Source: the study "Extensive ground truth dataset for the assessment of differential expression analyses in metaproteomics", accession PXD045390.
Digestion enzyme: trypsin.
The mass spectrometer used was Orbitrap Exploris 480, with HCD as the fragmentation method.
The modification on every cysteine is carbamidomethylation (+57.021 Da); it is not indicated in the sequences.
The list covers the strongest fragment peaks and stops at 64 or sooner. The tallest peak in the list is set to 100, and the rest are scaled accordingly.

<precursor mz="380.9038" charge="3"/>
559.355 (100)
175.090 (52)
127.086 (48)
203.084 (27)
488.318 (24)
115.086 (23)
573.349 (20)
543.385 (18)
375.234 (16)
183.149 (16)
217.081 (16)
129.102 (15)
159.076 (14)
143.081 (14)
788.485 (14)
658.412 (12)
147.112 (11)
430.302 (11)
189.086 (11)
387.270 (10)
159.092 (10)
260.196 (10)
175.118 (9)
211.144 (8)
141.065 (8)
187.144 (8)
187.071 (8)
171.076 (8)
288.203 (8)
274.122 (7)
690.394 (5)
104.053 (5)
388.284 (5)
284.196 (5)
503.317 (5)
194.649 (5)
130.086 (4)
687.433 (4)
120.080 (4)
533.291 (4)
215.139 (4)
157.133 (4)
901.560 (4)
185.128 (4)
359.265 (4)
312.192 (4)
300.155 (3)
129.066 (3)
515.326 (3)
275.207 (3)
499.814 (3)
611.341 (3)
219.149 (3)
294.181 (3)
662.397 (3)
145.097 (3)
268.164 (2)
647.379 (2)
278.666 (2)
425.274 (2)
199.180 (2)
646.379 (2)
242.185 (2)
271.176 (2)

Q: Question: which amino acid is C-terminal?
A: Residue: lysine (K).

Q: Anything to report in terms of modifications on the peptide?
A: No, nothing to report.

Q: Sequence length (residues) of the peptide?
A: Peptide length = 11 residues.

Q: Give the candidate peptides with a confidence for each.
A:
1) AAPLTIADLKK: 99%

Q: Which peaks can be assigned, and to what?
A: [(115.086, "a2"), (129.102, "y1-H2O"), (143.081, "b2"), (788.485, "y7"), (147.112, "y1"), (503.317, "y4"), (194.649, "y3^2"), (130.086, "y1-NH3"), (687.433, "y6"), (275.207, "y2"), (499.814, "y9^2")]
Probably mixed in: TDIAVIK/2 at m/z 380.23, with b2 217.081, y2 260.196, y3 359.265, y4 430.302, y5 543.385, y6 658.412